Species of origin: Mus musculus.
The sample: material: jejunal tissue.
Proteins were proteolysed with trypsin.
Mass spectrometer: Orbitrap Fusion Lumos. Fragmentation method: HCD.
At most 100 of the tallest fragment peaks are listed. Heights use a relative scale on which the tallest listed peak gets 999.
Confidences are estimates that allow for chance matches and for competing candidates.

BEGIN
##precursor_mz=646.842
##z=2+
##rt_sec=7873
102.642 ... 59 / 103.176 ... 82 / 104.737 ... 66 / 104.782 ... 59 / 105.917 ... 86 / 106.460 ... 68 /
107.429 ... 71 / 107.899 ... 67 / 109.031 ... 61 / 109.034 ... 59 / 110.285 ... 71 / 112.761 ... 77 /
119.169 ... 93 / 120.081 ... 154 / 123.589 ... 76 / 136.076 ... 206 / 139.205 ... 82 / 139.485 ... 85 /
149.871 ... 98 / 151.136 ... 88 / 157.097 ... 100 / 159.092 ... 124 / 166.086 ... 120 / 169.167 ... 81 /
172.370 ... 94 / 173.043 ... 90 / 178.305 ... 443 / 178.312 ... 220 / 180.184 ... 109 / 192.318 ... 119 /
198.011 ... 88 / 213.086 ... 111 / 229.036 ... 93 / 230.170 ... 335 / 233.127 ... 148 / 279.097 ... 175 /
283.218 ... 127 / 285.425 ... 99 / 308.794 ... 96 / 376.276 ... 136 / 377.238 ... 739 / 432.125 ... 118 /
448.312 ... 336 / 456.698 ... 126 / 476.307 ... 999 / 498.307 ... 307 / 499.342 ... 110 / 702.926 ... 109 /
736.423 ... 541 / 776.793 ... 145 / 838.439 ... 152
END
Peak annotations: y1 +F at 166.086 | b1 +[+229.1629]-F at 377.238 | b2 +V at 476.307 | b4 +PY at 736.423 | a2 at 448.312 | immonium F at 120.081 | immonium Y at 136.076 | tag ion at 230.170
Best match: [+229.1629]-FVPYYDLF (95%)
Mods: a TMT 6/10/11-plex tag on the N-terminus; Formula: C64[13C]4H90N9[15N]O15; Monoisotopic mass: 1291.6692 Da; Intensity explained: 41%; Cleavages seen: 4 of 7; Protein: Importin-5 (Ipo5, Q8BKC5); Observed mass: 1291.669 Da; Peptide ends: one end was not made by the enzyme; Residues the ladder does not order: P3-Y4, Y5-L7